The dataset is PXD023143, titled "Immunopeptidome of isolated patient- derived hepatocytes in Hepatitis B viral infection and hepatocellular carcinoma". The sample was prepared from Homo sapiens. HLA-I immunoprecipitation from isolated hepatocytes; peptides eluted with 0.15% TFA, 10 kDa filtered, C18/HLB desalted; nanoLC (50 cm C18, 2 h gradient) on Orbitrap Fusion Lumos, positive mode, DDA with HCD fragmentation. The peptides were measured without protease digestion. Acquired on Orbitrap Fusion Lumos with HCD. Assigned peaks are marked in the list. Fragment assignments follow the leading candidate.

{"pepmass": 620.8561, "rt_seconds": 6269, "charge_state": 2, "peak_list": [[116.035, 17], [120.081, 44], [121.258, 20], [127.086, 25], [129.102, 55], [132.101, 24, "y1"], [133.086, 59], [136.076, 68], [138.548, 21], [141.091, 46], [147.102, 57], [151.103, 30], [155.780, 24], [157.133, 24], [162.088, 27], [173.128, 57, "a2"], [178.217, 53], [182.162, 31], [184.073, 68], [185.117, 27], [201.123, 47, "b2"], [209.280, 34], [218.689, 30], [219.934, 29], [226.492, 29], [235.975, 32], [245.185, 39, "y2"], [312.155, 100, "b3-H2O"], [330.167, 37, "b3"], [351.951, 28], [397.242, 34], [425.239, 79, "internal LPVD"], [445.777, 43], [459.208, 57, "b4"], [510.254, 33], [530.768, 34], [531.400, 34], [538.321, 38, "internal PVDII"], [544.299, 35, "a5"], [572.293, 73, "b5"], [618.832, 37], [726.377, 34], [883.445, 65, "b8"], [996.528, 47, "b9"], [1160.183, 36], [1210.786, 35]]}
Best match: SLEELPVDIIL [very strong, 99%]
Formula: C57H97N11O19
Explained intensity: 37%
Protein: Coatomer subunit gamma-1 (COPG1, Q9Y678)
Residues whose order the peaks leave open: S1-L2, P6-D8